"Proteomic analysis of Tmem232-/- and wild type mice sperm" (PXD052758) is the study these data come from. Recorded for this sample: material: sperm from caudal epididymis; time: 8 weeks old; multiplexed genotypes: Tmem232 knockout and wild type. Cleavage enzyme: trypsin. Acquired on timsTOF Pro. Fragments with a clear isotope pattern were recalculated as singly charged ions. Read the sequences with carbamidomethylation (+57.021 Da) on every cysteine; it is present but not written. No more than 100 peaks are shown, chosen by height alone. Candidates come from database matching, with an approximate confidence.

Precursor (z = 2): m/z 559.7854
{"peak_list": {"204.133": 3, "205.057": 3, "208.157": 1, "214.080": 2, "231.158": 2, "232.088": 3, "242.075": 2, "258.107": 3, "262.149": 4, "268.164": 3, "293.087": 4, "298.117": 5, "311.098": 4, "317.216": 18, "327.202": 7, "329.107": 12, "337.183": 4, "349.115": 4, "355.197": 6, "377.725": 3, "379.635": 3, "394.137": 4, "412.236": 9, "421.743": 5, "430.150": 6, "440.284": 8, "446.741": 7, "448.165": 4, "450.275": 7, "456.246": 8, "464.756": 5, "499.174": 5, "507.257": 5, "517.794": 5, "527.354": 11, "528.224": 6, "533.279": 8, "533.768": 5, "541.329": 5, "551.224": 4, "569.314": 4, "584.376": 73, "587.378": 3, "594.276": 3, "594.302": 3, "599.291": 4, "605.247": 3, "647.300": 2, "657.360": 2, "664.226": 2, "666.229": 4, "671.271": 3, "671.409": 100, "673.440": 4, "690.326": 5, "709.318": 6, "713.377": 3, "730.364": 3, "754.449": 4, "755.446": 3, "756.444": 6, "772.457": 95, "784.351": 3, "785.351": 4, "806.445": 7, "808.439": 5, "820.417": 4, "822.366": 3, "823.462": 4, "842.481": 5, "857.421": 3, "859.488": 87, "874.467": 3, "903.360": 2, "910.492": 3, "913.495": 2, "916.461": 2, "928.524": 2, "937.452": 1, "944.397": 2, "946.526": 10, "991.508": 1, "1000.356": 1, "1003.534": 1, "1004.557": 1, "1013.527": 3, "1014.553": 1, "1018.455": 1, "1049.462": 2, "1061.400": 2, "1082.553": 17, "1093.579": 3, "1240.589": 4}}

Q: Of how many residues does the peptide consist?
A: 12 residues long.

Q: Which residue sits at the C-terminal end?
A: K, lysine.

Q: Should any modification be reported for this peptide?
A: None to report.

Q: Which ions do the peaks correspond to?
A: y2 +GK (204.133), y3 +L (317.216), y5 +PL (527.354), y6 +G (584.376), y7 +S (671.409), y8 +T (772.457), y9 +S (859.488), y10 +S (946.526), y11 +G (1003.534), b5 (448.165), y7-H2O++ (327.202), y8-H2O (754.449), y8-H2O++ (377.725), y10-H2O++ (464.756), b3-H2O (242.075), b4-H2O (329.107), b5-H2O (430.150), b8-H2O (671.271), b9-H2O (784.351), int. GPL (268.164), int. SGPL (355.197), y8-H2O isotope (755.446)

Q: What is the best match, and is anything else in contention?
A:
* DGSSTSGPLLGK (prob. 99%)

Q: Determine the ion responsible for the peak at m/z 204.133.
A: The ion y2 accounts for m/z 204.133: the last 2 residues (GK), charge 1+.

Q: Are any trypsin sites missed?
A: The peptide contains none.